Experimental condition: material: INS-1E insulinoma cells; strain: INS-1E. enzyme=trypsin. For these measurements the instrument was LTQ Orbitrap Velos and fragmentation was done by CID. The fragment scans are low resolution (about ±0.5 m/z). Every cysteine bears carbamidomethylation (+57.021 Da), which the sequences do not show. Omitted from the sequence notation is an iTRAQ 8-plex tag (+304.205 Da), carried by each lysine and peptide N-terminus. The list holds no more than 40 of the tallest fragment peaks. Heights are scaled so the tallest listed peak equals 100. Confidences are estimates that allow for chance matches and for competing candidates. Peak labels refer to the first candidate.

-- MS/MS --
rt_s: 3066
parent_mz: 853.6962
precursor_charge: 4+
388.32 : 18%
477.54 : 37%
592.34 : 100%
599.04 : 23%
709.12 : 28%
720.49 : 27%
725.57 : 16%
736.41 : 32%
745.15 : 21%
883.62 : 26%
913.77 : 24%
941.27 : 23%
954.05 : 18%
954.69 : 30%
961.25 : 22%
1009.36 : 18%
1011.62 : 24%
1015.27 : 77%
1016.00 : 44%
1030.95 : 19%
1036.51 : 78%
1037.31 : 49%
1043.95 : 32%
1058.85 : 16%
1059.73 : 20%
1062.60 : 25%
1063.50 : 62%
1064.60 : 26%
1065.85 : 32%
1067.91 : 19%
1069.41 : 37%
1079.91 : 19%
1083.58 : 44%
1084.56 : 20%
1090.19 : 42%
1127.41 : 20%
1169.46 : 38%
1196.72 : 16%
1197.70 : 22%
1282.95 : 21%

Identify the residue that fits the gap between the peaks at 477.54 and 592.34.
The distance between the peaks is 114.80, which fits the residue mass of aspartate (D), 115.03.

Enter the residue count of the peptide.
20 residues.

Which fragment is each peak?
y3 736.41
y4 883.62
y5 954.69
y6 1083.58
y7 1196.72
y7++ 599.04
y9++ 745.15
y10++ 961.25
y12++ 1063.50
y15++ 1282.95
y17+++ 941.27
b2 477.54
b3 592.34
b4 720.49
b6 1011.62
b12++ 1043.95
y6 iso1 1084.56

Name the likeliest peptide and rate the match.
1. TADQQYM[Oxidation]EGFKYELEAFKER (prob. 99%)

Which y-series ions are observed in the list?
y3, y4, y5, y6, y7, y9, y10, y12, y15 and y17.

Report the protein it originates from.
Hsp90 co-chaperone Cdc37 (Cdc37, Q63692, Rattus norvegicus), residues 244 to 263.

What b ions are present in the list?
b2, b3, b4, b6 and b12.

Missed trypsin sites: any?
Missed cleavage count: 2; located after K11 and K18.